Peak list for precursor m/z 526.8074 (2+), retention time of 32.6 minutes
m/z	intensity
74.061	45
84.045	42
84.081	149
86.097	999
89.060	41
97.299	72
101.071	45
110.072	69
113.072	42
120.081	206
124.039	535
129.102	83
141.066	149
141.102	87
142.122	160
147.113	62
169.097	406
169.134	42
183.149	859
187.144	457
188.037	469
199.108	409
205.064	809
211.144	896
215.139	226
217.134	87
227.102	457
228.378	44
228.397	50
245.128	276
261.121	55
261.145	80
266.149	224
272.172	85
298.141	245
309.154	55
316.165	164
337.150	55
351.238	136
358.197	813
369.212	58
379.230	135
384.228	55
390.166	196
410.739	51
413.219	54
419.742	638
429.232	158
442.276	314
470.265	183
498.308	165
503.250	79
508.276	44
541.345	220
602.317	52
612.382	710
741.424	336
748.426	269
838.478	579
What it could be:
1) ITPEAVGLPR	confident
Elemental formula: C47H81N13O14 | Theoretical neutral mass: 1051.6026 Da | Mass error: -2.2 ppm | Matched intensity: 35% | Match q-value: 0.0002 | Protein: Anthranilate phosphoribosyltransferase (trpD, B8GWP8) | Species: Caulobacter vibrioides | Order taken from the database: G7-L8, P9-R10
Peak annotations:
* 272.172 = y2
* 442.276 = y4
* 541.345 = y5
* 612.382 = y6
* 741.424 = y7
* 838.478 = y8
* 419.742 = y8^2
* 470.265 = y9^2
* 215.139 = b2
* 410.739 = y8-H2O^2
* 187.144 = a2
* 298.141 = int(PEA)
* 74.061 = T immonium
* 84.045 = E-H2O immonium
* 86.097 = L/I immonium

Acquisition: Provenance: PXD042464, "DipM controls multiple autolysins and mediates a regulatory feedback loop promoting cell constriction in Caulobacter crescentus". Organism: Caulobacter vibrioides. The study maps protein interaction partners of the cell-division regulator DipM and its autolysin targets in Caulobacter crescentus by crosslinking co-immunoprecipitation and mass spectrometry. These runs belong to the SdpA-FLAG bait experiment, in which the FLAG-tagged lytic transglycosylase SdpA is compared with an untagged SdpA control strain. The sample: strain: NA1000 derivative; material: cells; extract: anti-FLAG co-immunoprecipitation after formaldehyde crosslinking. Protease: trypsin. Spectra were acquired by HCD fragmentation; the instrument was Q Exactive Plus.